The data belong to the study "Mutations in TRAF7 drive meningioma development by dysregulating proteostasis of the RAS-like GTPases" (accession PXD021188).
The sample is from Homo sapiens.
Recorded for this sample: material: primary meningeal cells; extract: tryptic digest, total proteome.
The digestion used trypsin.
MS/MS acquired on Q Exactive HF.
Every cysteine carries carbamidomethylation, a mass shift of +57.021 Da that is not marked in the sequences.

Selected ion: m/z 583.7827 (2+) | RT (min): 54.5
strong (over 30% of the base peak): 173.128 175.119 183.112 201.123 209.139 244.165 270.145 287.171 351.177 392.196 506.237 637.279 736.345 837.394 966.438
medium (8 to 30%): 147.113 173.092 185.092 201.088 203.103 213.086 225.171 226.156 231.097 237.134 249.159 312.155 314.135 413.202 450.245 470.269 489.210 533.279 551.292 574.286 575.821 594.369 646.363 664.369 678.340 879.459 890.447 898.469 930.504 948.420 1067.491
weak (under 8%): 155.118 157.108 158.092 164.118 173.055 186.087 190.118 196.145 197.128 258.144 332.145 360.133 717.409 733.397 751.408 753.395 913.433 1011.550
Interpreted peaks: 147.113 [y1+] | 392.196 [y4+] | 506.237 [y5+] | 637.279 [y6+] | 736.345 [y7+] | 837.394 [y8+] | 966.438 [y9+] | 1067.491 [y10+] | 201.123 [b2+] | 489.210 [y5-NH3+] | 948.420 [y9-H2O+] | 183.112 [b2-H2O+] | 312.155 [b3-H2O+] | 413.202 [b4-H2O+] | 173.128 [a2+] | 203.103 [internal-TE-CO] | 213.086 [internal-TE-H2O] | 231.097 [internal-TE] | 314.135 [internal-TET-H2O] | 332.145 [internal-TET] | 360.133 [internal-MNGG]
Plausible peptides:
#1 VTETVMNGGMK (high)
Molecular formula: C47H83N13O17S2
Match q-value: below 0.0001